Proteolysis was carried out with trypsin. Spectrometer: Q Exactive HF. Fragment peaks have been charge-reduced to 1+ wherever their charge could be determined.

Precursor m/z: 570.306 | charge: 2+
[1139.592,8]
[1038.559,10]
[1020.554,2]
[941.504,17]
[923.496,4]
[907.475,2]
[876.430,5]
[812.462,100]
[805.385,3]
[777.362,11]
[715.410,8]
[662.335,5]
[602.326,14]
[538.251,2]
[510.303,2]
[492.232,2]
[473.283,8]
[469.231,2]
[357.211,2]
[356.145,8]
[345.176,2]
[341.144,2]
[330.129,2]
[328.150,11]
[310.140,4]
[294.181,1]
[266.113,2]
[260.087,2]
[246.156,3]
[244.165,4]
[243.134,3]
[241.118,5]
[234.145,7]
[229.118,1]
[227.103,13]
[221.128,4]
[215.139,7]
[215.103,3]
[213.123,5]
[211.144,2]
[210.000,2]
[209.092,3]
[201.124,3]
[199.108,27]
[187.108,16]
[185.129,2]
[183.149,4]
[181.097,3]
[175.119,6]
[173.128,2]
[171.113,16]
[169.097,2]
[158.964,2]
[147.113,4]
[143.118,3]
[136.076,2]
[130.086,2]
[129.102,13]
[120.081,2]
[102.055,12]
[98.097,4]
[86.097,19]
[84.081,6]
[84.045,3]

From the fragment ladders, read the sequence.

The precursor ion (m/z 570.306, charge 2+) has a neutral mass of 1138.597 Da.

From the C-terminus, the y series, with water plus one proton (19.018) as its origin:
y1 175.119: +156.101 = R
y2 246.156: +71.037 = A
y4 473.283: +227.127 = perhaps A + R, or L/I + N, or Q + V (order unknown)
y5 602.326: +129.043 = E
y6 715.410: +113.084 = L/I
y7 812.462: +97.052 = P
y8 941.504: +129.042 = E
y9 1038.559: +97.055 = P
Remainder from the last y ion to MH+: 101.05 = T

b series read N-terminus first; origin at a proton (1.007):
b2 199.108: +198.101 = perhaps P + T (order unknown)
b3 328.150: +129.042 = E

Together the steps give TPEPLE[gap 227.127]AR, with each open stretch written as its mass. L stands for leucine or isoleucine, which have the same mass.

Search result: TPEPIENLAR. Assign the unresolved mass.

Gap 227.127 -> NL (227.127)
The whole peptide comes to 1138.598 Da, against 1138.597 measured.

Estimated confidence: 0.99
Fragment ions:
m/z 84.045: imm(E-H2O)
m/z 86.097: imm(L/I)
m/z 102.055: imm(E)
m/z 171.113: a2
m/z 175.119: y1
m/z 181.097: b2-H2O
m/z 183.149: internal-PI-CO
m/z 185.129: internal-LA
m/z 199.108: b2
m/z 209.092: internal-PE-H2O
m/z 211.144: internal-PI
m/z 215.139: internal-IE-CO
m/z 227.103: internal-PE
m/z 243.134: internal-IE
m/z 246.156: y2
m/z 310.140: b3-H2O
m/z 328.150: b3
m/z 469.231: internal-EPIE
m/z 473.283: y4
m/z 602.326: y5
m/z 715.410: y6
m/z 812.462: y7
m/z 923.496: y8-H2O
m/z 941.504: y8
m/z 1020.554: y9-H2O
m/z 1038.559: y9